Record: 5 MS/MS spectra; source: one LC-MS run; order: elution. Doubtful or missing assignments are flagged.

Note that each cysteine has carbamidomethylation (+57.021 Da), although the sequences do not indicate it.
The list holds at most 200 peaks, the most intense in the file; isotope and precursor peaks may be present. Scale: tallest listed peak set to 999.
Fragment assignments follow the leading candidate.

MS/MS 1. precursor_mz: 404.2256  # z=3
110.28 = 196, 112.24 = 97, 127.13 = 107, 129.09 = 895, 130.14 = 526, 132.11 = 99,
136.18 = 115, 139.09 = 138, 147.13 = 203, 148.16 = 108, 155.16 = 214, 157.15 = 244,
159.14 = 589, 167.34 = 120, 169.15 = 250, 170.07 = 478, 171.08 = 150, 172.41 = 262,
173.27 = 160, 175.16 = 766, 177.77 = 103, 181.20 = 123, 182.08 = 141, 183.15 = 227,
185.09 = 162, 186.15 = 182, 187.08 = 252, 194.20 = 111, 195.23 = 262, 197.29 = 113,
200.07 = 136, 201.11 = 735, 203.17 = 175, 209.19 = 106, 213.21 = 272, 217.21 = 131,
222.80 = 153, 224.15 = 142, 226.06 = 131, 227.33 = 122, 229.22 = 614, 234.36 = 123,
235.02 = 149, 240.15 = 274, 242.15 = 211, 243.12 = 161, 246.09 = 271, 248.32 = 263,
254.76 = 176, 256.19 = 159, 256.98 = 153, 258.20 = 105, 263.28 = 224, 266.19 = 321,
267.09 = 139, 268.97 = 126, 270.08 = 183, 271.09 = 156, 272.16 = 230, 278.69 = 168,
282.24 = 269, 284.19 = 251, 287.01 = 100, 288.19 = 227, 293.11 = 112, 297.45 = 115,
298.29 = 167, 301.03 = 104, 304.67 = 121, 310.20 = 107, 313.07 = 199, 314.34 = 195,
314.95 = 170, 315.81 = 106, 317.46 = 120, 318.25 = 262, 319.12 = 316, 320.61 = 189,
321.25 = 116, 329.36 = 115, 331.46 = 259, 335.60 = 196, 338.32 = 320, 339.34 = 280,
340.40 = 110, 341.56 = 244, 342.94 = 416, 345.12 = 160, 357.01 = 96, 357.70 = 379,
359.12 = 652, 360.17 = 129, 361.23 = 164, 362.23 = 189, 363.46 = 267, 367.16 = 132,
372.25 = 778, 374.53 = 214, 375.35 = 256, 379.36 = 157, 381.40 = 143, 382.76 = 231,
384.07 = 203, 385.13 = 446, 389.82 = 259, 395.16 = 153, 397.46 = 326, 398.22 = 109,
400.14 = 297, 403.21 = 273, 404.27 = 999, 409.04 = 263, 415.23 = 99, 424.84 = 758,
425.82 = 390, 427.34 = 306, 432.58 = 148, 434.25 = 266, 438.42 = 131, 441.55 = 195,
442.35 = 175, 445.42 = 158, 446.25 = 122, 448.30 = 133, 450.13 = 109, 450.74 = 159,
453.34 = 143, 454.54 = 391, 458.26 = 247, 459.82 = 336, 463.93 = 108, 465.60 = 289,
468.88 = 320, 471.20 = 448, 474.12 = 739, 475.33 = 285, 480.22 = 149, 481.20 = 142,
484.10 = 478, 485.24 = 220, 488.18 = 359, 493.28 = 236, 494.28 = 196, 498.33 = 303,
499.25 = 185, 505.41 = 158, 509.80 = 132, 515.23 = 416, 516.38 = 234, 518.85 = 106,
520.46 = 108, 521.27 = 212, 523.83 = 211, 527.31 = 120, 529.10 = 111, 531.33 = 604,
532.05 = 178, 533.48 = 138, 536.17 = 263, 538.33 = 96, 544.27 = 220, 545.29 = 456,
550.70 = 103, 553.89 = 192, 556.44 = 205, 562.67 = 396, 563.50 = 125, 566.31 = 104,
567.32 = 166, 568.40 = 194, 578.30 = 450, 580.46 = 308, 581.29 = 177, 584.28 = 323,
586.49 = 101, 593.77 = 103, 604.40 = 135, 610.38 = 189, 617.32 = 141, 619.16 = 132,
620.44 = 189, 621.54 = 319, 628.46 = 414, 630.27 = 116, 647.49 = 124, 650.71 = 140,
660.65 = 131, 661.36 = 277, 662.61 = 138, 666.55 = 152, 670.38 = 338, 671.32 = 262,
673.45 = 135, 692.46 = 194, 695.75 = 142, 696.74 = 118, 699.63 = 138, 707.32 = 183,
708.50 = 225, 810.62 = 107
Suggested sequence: no confident match

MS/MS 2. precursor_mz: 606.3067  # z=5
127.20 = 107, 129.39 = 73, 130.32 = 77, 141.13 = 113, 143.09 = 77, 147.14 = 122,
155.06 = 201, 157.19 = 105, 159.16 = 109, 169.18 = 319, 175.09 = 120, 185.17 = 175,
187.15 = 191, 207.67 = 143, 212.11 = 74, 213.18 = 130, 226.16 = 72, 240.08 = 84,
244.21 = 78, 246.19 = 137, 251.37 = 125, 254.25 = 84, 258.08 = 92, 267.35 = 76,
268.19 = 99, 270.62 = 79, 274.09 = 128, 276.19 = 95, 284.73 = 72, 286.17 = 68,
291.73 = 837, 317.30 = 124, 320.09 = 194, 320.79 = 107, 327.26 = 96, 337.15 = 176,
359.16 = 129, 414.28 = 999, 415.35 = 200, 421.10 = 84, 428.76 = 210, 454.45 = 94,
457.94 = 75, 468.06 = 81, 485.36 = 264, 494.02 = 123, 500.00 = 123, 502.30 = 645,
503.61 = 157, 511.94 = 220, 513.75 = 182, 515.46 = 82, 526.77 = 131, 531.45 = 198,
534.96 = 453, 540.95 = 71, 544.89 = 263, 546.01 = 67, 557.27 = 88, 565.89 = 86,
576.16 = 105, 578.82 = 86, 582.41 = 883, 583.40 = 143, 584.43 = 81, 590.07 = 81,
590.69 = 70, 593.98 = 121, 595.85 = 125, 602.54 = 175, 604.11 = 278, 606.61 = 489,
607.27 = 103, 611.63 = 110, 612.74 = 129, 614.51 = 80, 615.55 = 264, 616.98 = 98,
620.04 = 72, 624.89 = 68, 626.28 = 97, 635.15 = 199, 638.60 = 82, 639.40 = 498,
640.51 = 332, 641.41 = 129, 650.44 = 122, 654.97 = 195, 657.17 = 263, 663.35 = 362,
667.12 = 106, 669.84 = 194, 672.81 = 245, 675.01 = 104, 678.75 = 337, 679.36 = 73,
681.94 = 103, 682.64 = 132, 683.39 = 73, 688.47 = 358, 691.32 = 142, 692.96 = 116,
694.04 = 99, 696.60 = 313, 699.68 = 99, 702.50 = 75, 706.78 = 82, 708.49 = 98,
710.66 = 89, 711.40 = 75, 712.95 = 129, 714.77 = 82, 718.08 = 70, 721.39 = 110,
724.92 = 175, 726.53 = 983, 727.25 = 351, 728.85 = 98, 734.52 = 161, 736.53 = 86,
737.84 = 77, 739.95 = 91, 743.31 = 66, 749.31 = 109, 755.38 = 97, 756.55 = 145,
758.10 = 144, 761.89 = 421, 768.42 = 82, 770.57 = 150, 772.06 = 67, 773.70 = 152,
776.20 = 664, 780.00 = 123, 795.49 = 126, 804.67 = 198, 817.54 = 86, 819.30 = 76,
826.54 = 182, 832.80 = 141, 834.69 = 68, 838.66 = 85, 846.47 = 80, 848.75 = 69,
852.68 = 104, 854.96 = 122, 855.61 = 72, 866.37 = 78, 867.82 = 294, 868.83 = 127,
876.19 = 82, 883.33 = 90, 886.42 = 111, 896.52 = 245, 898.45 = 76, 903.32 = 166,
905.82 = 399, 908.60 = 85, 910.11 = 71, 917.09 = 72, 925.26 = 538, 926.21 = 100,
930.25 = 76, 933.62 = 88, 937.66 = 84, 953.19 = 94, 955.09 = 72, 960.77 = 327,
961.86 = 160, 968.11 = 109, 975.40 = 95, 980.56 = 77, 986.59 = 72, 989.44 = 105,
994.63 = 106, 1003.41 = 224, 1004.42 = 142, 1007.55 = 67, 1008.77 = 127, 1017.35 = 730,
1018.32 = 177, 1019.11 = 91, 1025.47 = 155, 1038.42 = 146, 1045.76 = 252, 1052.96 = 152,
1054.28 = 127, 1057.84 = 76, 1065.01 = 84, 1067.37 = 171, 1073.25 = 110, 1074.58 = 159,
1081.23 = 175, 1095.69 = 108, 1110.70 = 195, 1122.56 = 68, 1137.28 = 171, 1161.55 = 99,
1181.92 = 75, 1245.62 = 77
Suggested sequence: no confident match

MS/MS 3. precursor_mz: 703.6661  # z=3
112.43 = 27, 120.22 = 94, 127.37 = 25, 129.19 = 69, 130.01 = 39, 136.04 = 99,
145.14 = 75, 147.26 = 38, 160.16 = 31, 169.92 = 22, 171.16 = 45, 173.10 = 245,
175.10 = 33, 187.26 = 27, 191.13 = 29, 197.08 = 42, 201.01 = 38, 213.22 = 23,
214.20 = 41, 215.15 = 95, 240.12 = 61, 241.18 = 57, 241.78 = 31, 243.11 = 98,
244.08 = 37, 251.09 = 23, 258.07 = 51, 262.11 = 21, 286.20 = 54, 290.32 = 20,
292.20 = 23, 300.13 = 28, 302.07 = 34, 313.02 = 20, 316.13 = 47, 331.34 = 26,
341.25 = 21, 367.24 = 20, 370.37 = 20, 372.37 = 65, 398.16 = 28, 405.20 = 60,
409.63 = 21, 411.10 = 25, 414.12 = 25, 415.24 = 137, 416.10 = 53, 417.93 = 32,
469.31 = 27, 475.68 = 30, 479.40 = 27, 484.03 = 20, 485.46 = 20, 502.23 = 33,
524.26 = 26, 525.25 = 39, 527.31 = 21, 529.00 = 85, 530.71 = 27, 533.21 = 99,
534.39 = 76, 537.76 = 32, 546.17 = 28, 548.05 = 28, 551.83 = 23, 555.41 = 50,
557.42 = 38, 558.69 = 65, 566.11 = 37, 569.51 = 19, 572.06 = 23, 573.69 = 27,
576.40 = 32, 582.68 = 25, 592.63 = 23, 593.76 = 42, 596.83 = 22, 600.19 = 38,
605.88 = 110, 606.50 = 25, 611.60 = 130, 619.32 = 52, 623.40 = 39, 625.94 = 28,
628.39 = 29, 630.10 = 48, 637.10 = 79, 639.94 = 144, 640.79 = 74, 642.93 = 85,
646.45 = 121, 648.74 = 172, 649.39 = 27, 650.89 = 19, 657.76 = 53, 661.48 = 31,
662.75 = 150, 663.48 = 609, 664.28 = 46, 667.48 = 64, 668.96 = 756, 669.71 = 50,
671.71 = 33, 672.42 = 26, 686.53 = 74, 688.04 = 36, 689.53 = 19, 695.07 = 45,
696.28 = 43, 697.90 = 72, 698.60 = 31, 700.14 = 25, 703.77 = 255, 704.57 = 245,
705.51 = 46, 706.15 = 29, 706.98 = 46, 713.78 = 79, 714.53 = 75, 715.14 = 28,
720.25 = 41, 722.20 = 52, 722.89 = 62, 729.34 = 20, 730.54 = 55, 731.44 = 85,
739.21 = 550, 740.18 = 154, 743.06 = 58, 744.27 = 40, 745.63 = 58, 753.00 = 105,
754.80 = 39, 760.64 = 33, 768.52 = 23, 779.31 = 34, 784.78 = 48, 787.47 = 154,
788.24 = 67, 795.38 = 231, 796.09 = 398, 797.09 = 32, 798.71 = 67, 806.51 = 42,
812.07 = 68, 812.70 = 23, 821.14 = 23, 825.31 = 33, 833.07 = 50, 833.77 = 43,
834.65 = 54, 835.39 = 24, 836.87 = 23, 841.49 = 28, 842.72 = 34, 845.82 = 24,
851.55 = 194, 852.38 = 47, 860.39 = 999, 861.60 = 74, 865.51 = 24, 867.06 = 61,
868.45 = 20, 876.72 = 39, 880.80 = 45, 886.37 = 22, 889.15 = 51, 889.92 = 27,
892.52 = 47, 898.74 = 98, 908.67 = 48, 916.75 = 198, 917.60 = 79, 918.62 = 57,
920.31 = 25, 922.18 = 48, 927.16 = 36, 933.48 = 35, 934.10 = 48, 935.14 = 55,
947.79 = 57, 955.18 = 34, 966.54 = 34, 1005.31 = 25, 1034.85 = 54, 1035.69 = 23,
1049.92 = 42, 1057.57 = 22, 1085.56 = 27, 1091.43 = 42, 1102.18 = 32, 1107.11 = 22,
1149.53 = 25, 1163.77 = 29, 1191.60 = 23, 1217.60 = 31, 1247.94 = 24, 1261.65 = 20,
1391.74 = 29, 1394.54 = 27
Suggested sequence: unknown

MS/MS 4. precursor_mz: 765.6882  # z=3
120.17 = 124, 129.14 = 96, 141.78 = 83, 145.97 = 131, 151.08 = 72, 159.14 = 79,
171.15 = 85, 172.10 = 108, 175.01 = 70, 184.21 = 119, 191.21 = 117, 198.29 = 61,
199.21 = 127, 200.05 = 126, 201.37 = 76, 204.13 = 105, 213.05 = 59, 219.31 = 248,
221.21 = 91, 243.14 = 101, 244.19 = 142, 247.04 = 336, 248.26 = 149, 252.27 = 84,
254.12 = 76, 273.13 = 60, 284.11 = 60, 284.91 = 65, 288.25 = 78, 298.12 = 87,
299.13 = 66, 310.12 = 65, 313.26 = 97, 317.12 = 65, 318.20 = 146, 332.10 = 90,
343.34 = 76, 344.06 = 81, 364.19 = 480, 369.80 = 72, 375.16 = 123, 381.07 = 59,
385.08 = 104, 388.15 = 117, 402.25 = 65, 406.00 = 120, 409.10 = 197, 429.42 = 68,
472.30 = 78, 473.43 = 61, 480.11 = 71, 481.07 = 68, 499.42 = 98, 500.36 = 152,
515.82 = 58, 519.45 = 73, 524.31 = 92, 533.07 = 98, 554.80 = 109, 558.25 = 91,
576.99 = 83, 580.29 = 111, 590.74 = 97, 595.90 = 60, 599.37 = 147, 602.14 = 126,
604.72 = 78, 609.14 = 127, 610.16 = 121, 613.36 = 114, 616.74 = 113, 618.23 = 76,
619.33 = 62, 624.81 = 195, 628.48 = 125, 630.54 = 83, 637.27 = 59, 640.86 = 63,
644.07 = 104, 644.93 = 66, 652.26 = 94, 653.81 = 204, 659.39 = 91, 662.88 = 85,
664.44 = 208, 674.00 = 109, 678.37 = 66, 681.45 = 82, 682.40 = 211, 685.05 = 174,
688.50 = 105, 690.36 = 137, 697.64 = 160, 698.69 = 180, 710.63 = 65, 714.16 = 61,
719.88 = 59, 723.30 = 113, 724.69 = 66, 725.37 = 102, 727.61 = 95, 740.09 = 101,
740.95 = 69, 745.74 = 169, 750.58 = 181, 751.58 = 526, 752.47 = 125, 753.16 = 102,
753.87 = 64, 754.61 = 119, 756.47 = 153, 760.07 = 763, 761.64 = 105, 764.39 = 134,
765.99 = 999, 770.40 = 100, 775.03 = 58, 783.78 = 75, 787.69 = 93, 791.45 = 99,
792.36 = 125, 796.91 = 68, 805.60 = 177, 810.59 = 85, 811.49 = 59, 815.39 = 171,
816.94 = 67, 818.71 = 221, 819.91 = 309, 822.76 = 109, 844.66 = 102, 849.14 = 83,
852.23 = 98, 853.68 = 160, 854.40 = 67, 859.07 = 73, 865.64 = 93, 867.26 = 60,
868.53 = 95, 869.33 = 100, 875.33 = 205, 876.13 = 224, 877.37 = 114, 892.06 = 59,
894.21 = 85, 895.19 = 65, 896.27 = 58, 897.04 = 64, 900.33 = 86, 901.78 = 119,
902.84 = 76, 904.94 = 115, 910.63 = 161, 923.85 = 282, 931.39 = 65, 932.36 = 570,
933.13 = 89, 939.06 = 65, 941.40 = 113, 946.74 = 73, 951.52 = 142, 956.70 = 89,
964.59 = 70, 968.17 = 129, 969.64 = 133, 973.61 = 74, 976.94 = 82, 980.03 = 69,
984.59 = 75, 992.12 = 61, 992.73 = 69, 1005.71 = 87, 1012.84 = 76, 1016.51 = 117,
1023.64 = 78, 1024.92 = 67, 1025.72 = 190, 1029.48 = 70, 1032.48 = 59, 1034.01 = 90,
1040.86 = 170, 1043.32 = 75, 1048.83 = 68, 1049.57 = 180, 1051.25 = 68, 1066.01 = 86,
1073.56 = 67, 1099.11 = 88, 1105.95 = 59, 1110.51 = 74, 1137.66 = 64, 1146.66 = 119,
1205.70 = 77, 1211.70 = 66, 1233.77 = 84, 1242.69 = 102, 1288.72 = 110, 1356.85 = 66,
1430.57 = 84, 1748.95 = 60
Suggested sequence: none found

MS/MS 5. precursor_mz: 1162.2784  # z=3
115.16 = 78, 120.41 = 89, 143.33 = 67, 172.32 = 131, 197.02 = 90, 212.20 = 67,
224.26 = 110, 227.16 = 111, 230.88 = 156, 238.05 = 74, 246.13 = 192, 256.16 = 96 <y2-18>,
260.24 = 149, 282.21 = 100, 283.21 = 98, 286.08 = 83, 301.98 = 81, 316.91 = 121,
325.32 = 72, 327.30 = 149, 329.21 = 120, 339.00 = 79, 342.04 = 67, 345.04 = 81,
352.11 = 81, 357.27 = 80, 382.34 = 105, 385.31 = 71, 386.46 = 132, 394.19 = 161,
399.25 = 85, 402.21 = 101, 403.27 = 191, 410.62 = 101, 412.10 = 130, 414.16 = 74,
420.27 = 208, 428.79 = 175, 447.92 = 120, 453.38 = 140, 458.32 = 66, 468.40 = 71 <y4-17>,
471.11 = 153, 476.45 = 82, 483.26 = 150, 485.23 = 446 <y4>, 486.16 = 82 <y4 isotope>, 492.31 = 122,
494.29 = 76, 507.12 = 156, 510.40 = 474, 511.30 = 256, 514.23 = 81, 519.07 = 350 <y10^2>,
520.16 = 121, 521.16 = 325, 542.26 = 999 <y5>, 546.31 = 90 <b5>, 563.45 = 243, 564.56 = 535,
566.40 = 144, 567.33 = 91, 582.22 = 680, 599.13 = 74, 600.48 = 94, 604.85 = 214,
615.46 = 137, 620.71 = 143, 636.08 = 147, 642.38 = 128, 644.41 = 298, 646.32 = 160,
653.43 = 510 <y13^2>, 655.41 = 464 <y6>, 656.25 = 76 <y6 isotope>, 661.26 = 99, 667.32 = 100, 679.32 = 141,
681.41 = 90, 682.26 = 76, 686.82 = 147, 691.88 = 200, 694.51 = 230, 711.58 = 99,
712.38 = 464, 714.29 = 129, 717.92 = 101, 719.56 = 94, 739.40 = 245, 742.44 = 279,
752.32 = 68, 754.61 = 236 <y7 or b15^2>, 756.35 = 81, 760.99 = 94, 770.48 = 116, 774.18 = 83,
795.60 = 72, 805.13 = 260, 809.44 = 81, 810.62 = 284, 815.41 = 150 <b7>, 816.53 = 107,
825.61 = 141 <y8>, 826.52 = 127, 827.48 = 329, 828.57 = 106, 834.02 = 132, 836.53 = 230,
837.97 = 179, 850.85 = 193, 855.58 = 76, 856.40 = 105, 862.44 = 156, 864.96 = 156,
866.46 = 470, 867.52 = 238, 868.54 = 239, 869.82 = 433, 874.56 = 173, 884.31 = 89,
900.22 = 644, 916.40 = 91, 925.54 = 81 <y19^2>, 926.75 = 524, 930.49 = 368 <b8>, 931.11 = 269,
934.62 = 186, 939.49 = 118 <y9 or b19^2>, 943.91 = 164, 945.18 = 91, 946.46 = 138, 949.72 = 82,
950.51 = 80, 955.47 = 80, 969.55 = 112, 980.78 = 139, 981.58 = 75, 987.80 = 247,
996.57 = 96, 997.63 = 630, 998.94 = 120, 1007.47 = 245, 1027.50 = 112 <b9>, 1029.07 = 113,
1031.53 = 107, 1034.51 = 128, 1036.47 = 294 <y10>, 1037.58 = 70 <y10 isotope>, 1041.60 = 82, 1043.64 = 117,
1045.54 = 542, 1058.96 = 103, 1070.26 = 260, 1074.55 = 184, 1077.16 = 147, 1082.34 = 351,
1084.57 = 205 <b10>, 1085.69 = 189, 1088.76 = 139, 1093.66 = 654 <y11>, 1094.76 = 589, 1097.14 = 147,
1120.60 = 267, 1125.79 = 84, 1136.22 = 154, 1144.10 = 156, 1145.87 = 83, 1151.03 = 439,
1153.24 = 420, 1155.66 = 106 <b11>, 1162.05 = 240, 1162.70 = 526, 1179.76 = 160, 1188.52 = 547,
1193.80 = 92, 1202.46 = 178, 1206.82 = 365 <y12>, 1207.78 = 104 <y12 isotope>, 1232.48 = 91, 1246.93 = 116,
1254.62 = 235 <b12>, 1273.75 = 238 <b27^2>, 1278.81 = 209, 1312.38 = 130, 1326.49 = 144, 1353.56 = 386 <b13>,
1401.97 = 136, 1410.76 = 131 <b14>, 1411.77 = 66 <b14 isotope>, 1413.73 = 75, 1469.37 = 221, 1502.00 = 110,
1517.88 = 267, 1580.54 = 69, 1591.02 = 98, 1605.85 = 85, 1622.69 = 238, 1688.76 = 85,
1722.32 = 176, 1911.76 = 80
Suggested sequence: LEDGMRIDPGAVVGPGAEIGSGTVLGPNAVIGPNVR
Confidence: 90%
Bonds covered: 19 of 35 | Order taken from the database: L1-M5, R6-I7, P15-A17, E18-T23, A29-V30, P33-R36

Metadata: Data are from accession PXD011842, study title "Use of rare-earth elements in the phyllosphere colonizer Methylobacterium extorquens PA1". The sample analysed here came from Methylorubrum extorquens PA1. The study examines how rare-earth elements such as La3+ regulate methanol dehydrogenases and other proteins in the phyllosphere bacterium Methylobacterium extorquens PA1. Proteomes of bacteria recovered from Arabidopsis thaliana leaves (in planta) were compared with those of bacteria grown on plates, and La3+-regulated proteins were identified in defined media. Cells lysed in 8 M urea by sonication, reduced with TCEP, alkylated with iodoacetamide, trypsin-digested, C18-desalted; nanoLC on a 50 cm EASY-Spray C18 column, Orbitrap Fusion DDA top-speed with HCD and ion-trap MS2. Experimental condition: strain: PA1; material: bacterial cells. Digest: trypsin. The spectra come from Orbitrap Fusion, and fragmentation was by HCD. Fragment m/z values are accurate only to about 0.5.